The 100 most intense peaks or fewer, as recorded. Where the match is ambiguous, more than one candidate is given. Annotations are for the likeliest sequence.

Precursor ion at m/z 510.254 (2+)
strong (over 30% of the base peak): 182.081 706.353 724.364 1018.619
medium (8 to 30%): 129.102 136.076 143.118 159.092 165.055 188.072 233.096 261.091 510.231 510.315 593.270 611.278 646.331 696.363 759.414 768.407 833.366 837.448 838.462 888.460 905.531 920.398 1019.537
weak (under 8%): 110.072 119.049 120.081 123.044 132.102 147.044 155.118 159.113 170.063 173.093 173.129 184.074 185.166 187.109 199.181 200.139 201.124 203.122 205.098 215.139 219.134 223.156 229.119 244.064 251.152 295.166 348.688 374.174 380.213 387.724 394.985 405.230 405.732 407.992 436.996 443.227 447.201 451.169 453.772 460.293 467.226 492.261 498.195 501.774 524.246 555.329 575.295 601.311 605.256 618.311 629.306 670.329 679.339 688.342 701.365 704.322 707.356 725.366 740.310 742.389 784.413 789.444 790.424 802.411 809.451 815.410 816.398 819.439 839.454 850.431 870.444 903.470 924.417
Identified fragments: y1 +W = 205.098; y3 +QN = 447.201; y4 +K = 575.295; y5 +A = 646.331; y6 +I = 759.414; y6^2 = 380.213; y7 +E = 888.460; b2 +ME = 261.091; b3 +I = 374.174; b6 +AKQ = 701.365; b7 +N = 815.410; y5-NH3 = 629.306; y6-NH3 = 742.389; y7-H2O = 870.444; a2 = 233.096; Imm-W = 159.092
Leading candidate: MEIAKQNW [99%]
Mods: none
Molecular formula: C45H70N12O13S
Explained intensity: 15%
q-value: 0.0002
Protein: Guanylate-binding protein 5 (GBP5, Q96PP8)
Protein's organism: Homo sapiens
Order not shown by the fragments: none

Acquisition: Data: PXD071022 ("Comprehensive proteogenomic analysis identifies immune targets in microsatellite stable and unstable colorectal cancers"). Derived from Homo sapiens. Experimental condition: material: primary tumor tissue (colon); clinical group: colorectal signet ring cell carcinoma; extract: HLA class I peptides (W6/32 immunoprecipitation). The experiment did not involve protease digestion of the sample. Spectrometer: Orbitrap Ascend.